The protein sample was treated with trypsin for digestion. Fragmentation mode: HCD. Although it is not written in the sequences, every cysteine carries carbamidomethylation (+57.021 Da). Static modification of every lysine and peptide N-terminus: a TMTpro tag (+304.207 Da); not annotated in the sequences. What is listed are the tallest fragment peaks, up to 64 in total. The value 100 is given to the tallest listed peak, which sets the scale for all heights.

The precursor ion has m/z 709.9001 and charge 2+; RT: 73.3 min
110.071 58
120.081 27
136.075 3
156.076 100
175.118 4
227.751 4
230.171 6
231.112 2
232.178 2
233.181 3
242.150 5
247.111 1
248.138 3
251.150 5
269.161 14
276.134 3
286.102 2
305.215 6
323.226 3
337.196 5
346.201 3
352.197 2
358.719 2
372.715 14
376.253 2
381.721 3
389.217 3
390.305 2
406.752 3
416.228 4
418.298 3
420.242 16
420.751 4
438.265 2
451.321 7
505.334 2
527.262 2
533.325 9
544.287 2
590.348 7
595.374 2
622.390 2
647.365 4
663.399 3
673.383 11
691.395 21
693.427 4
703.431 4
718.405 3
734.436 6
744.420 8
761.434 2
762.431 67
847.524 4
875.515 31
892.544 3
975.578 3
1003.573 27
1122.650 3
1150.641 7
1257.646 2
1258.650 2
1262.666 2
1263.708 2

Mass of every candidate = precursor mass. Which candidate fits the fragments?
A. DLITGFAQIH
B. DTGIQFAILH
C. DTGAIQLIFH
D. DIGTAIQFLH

Pick D, DIGTAIQFLH.

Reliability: very high, 99%
Interpreted peaks:
- 110.07: immonium H
- 120.08: immonium F
- 156.08: y1
- 242.15: internal IQ
- 248.14: internal QF-CO
- 251.15: y2-H2O
- 269.16: y2
- 276.13: internal QF
- 305.22: intact tag
- 389.22: internal IQF
- 416.23: y3
- 420.24: b1
- 505.33: a2
- 527.26: y4-NH3
- 533.33: b2
- 544.29: y4
- 590.35: b3
- 663.40: a4
- 673.38: b4-H2O
- 691.40: b4
- 734.44: a5
- 744.42: b5-H2O
- 762.43: b5
- 847.52: a6
- 875.52: b6
- 975.58: a7
- 1003.57: b7
- 1122.65: a8
- 1150.64: b8